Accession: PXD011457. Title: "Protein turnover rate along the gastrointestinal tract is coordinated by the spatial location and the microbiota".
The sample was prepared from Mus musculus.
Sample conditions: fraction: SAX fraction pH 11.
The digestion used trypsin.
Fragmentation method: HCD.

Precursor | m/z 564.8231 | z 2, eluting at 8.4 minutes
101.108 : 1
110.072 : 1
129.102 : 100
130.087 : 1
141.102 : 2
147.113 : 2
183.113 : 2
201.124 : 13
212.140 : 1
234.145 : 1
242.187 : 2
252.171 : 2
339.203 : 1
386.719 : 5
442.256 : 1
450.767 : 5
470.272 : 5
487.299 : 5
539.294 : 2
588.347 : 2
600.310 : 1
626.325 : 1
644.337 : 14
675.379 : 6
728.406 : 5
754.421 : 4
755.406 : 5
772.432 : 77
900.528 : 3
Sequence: DLKPSTPRSK (confidence 99%)
Modified residues: none
Chemical formula: C48H85N15O16
Error: +1.6 ppm
Source protein: Nucleophosmin (Npm1, Q61937)
Order taken from the database: D1-L2, P7-R8
Assignments:
- Imm-K, 101.108
- y1-H2O, 129.102
- y1-NH3, 130.087
- y1, 147.113
- a2, 201.124
- y2, 234.145
- internal LK, 242.187
- b3-H2O, 339.203
- y7(2+), 386.719
- y8-NH3(2+), 442.256
- y8(2+), 450.767
- y4-NH3, 470.272
- y4, 487.299
- internal PSTPR, 539.294
- y5, 588.347
- internal PSTPRS, 626.325
- y6, 675.379
- y7-H2O, 754.421
- y7-NH3, 755.406
- y7, 772.432
- y8, 900.528